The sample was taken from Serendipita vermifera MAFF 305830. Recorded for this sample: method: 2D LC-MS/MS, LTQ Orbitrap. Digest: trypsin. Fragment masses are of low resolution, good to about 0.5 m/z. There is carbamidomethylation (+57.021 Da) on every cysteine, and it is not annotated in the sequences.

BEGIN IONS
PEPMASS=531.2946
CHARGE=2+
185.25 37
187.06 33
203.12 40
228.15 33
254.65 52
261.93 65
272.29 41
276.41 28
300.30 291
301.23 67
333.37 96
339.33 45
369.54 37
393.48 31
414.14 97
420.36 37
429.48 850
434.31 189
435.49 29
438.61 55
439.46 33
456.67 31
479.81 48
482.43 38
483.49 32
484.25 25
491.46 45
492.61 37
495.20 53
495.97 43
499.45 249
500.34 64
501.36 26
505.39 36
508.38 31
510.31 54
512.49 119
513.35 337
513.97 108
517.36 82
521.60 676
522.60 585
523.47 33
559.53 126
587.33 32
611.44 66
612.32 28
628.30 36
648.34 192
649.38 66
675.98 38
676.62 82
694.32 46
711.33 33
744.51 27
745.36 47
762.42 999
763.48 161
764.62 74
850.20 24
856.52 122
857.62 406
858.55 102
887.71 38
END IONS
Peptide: LWNITTGTR, probability 0.99
Modified residues: none
Elemental formula: C47H76N14O14
Backbone bonds with an ion: 4 of 8
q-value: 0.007
Species: Serendipita vermifera
Residues the ladder does not order: L1-W2, I4-T5, G7-R9
Fragment annotation: 333.37 [y(3)+ +GTR] | 434.31 [y(4)+ +T] | 648.34 [y(6)+ +IT] | 762.42 [y(7)+ +N] | 300.30 [b(2)+ +LW] | 414.14 [b(3)+ +N] | 628.30 [b(5)+ +IT] | 517.36 [y(5)-H2O+] | 744.51 [y(7)-H2O+] | 510.31 [b(4)-NH3+] | 611.44 [b(5)-NH3+] | 711.33 [b(6)-H2O+] | 272.29 [a(2)+] | 435.49 [y(4)+ isotope] | 612.32 [b(5)-NH3+ isotope] | 649.38 [y(6)+ isotope] | 763.48 [y(7)+ isotope]